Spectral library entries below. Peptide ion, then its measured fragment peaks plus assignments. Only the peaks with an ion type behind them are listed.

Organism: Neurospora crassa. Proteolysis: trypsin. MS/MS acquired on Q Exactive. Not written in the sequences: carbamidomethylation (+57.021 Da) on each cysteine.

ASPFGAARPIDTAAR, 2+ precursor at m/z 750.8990
112.088(7) Imm-R-NH3
115.087(8) AA-CO internal
120.081(13) Imm-F
131.082(2) a2
143.082(3) AA internal
155.082(4) TA-H2O internal
157.109(2) y1-H2O
158.093(12) y1-NH3
159.077(4) b2
173.093(2) TA internal
175.119(62) y1
185.093(3) SP internal
217.082(5) DT internal
217.134(18) PF-CO internal
229.130(13) y2-NH3
238.120(7) b3-H2O
245.130(9) PF internal
300.167(2) y3-NH3
302.150(9) PFG internal
332.162(4) SPF internal
373.190(5) PFGA internal
400.234(2) y4-H2O
401.217(4) y4-NH3
418.242(100) y4
460.220(5) b5
549.802(2) y11 2+
663.356(12) y13-NH3 2+
671.865(10) y13 2+
726.386(3) y7-NH3
730.400(4) a8
741.895(15) p-H2O 2+
743.406(34) y7
758.396(8) b8
882.485(9) y8-NH3
953.520(10) y9-NH3
1024.548(5) y10-NH3
1081.579(18) y11-NH3
1083.561(54) b11
1228.646(10) y12-NH3
1255.646(2) b13
1298.682(9) a14
1325.697(5) y13-NH3
1326.691(9) b14
Posterior probability: 99%

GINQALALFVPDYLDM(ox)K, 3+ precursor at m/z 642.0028
101.072(6) Imm-Q
104.053(5) Imm-M
120.081(100) Imm-F
129.103(36) y1-H2O
130.087(8) y1-NH3
136.076(28) Imm-Y
143.118(24) a2
147.113(14) y1
171.114(9) b2
230.151(17) y2-CH4SO
256.166(5) ALA internal
277.119(4) y2-NH3
294.149(30) y2
313.188(4) QAL internal
314.146(12) NQA internal
345.179(10) y3-CH4SO
376.152(20) PDY internal
409.177(10) y3
427.234(6) INQA internal
449.203(10) y7 2+
458.265(6) y4-CH4SO
467.225(4) b5-NH3
484.252(4) b5
489.235(4) PDYL internal
522.256(5) y4
580.309(4) b6-NH3
597.334(4) b6
604.263(19) PDYLD internal
621.327(16) y5-CH4SO
651.347(10) b7-NH3
668.378(12) b7
685.323(14) y5
764.430(6) b8-NH3
781.463(6) b8
800.351(9) y6
833.406(38) y7-CH4SO
897.405(24) y7
Posterior probability: 99%

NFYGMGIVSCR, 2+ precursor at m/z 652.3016
104.054(22) Imm-M
112.087(5) Imm-R-NH3
120.081(93) Imm-F
136.076(75) Imm-Y
143.119(6) GI-CO internal
158.093(11) y1-NH3
171.113(6) GI internal
175.119(52) y1
187.108(7) VS internal
193.098(3) YG-CO internal
221.093(5) YG internal
234.124(100) a2
245.093(5) b2-NH3
248.070(6) SC internal
262.119(23) b2
318.124(8) y2-NH3
359.174(6) GMGI internal
405.155(13) y3-NH3
407.171(8) b3-H2O
408.160(5) b3-NH3
409.157(3) YGMG internal
422.182(16) y3
425.182(18) b3
504.226(2) y4-NH3
521.252(31) y4
634.337(9) y5
691.357(45) y6
822.396(14) y7
879.418(68) y8
1042.484(47) y9
Posterior probability: 99%